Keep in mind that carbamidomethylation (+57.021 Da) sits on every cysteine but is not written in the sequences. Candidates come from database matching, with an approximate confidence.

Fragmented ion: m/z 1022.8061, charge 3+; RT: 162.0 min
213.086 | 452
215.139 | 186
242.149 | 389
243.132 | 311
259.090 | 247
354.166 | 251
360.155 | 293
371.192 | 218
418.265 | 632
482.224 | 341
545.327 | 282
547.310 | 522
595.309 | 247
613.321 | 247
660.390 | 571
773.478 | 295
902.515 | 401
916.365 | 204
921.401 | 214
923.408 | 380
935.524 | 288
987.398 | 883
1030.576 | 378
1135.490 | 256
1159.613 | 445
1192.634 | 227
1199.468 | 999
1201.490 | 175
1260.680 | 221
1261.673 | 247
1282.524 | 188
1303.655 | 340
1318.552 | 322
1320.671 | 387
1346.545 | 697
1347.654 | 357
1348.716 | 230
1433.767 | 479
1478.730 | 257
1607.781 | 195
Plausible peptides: {"MM(+15.99)SGIHQDAPDFIEMSTEQEILETGIK": 0.55, "M(+15.99)MSGIHQDAPDFIEMSTEQEILETGIK": 0.40}
Source protein: ATP synthase subunit beta (A0A3Q0KEM2)
Species: Schistosoma mansoni
Precursor neutral mass: 3065.396 Da
Peak assignments (top candidate):
1199.468,b11
987.398,b9
1346.545,b12
418.265,y4
660.390,y6
547.310,y5
213.086,internal PD
1159.613,y10
902.515,y8
1030.576,y9
1318.552,a12
243.132,internal IE
773.478,y7
360.155,internal PDF
1478.730,y13
1261.673,y11 isotope
1260.680,y11
371.192,internal QEI
916.365,b8
1607.781,y14
215.139,internal IE-CO

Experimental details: The sample was sourced from Schistosoma mansoni. Digestion was done with trypsin.